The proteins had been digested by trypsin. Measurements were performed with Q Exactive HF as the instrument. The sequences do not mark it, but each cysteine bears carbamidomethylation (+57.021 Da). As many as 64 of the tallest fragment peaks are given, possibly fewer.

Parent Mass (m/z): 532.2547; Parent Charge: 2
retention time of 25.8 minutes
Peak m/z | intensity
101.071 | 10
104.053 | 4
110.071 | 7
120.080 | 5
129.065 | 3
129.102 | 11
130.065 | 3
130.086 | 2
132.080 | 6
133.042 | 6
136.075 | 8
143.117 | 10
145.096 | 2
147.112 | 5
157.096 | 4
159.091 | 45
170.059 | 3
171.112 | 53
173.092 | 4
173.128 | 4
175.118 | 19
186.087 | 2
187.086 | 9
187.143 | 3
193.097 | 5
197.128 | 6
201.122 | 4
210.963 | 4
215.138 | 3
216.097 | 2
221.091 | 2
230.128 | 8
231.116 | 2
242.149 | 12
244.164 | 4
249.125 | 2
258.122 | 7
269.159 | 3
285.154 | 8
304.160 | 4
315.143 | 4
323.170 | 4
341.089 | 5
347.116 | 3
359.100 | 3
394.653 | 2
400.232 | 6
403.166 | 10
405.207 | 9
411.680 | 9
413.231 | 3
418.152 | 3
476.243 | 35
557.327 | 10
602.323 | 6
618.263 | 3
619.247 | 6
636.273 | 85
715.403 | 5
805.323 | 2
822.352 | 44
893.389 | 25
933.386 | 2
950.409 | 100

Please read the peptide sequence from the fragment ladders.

The neutral mass calculated from the precursor m/z 532.2547 and charge 2+ is 1062.495 Da.

The y series is read from the C-terminus and starts from water plus a proton (19.018):
y1 175.118: +156.100 = R
y2 304.160: +129.042 = E
y3 405.207: +101.047 = T
y4 476.243: +71.036 = A
y5 636.273: +160.030 = C(+57.02)
y6 822.352: +186.079 = W
y7 893.389: +71.037 = A
y8 950.409: +57.020 = G
Intact peptide (MH+) less the final y ion: 113.09 = L/I

b fragments, read from the N-terminus, starting with one proton (1.007):
b2 171.112: +170.105 = a gap that could be A + V, or G + L/I
b3 242.149: +71.037 = A

Spectrum assigned to IGAWCATER (calc. 1062.492 Da). The ladders do not distinguish L from I.

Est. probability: 99%
Peak assignments: {"internal-GA-CO": 101.07, "internal-GA": 129.07, "immonium C(cam)": 133.04, "a2+": 143.12, "internal-AT-CO": 145.10, "immonium W": 159.09, "b2+": 171.11, "internal-AT": 173.09, "y1+": 175.12, "internal-AW-CO": 230.13, "b3+": 242.15, "internal-AW": 258.12, "y2+": 304.16, "internal-GAW": 315.14, "internal-WC": 347.12, "y6-NH3++": 403.17, "y3+": 405.21, "y6++": 411.68, "internal-AWC": 418.15, "y4+": 476.24, "y5-H2O+": 618.26, "y5-NH3+": 619.25, "y5+": 636.27, "y6-NH3+": 805.32, "y6+": 822.35, "y7+": 893.39, "y8-NH3+": 933.39, "y8+": 950.41}